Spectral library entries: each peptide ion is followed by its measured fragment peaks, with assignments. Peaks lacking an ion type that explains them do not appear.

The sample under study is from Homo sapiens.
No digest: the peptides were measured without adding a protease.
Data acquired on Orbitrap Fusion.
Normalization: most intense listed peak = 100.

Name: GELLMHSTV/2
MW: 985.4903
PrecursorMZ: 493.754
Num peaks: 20
102.055 22 imm E
110.071 66 imm H
118.086 17 y1
159.077 100 a2
187.072 89 b2
201.124 21 y2-18
219.135 3 y2
300.156 26 b3
338.129 8 int. MHS-18
356.140 19 int. MHS
382.191 39 int. LMH
413.243 4 b4
425.215 33 y4-18
443.225 56 y4
469.225 17 int. LMHS
556.257 9 y5-18
574.266 38 y5
681.345 8 b6
687.351 23 y6
800.436 25 y7
Estimated probability: 99%

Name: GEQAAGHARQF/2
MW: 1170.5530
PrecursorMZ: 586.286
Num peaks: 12
101.071 23 imm Q
102.055 3 imm E
110.071 4 imm H
159.077 9 a2
187.072 25 b2
315.131 15 b3
493.251 9 y9^2+
521.285 21 y4
658.344 16 y5
715.366 95 y6
786.402 100 y7
857.437 81 y8
Estimated probability: 99%

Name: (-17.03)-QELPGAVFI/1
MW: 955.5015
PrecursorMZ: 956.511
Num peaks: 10
226.119 83 int. PGA
268.165 5 int. LPG
279.171 5 y2
325.187 43 int. PGAV
451.219 34 b4
472.256 5 int. PGAVF
480.246 9 a5
508.241 100 b5
579.279 28 b6
603.350 6 y6
Estimated probability: 98%